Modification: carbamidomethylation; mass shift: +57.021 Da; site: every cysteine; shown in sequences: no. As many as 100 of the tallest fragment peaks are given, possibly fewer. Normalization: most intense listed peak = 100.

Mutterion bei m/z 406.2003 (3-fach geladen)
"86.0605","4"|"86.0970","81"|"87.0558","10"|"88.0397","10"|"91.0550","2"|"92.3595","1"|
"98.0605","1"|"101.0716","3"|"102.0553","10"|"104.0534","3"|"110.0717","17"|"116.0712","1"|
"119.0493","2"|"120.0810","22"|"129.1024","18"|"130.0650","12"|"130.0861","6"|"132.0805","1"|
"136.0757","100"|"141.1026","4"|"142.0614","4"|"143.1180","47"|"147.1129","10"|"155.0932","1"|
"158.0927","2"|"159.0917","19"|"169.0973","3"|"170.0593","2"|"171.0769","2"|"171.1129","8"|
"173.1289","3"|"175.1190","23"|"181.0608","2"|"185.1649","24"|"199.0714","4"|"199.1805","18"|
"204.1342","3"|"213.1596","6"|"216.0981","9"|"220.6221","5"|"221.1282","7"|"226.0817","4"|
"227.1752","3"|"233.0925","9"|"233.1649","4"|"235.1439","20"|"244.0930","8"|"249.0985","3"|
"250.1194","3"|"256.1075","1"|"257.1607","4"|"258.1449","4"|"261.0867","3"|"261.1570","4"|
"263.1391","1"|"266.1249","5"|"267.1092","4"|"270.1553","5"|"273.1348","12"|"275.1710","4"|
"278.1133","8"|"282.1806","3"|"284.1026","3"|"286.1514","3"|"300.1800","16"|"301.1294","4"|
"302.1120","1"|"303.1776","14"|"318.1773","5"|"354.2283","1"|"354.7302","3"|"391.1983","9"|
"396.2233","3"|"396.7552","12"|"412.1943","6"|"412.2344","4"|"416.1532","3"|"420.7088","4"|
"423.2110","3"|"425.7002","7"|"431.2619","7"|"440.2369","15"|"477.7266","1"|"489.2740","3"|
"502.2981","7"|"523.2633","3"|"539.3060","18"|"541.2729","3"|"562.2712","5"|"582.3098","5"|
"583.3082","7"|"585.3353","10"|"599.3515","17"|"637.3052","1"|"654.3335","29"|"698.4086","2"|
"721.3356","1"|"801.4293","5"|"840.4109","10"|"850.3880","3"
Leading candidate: VYNWDVHQR (prob. 99%)
Measured neutral mass: 1215.579 Da | Residues whose order the peaks leave open: V1-Y2
Peak identities:
- Imm-Y, 136.0757
- y5, 654.3335
- y1, 175.1190
- a2, 235.1439
- Imm-W, 159.0917
- y4, 539.3060
- Imm-H, 110.0717
- y3, 440.2369
- y2, 303.1776
- y6, 840.4109
- Imm-N, 87.0558
- Imm-D, 88.0397
- y6-NH3++, 412.1943
- y3++, 220.6221
- y4++, 270.1553
- y6++, 420.7088
- y2-NH3, 286.1514
- Imm-Q, 101.0716
- int. NWD, 416.1532
- y3-NH3, 423.2110
- y1-NH3, 158.0927
- y5-NH3, 637.3052
- y7++, 477.7266
- b2, 263.1391
Likely also present: VLPALNGK, 2+, precursor 406.25. Ions: y1 147.1129, y2 204.1342, b2 213.1596, y3 318.1773, y4 431.2619, y5 502.2981, y6 599.3515

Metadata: Organism: Glycine max. Sample conditions: material: leaf; setting: growth chamber, vermiculite; time: 28 days after planting. The digesting enzyme was trypsin. The peptides were measured on Q Exactive HF.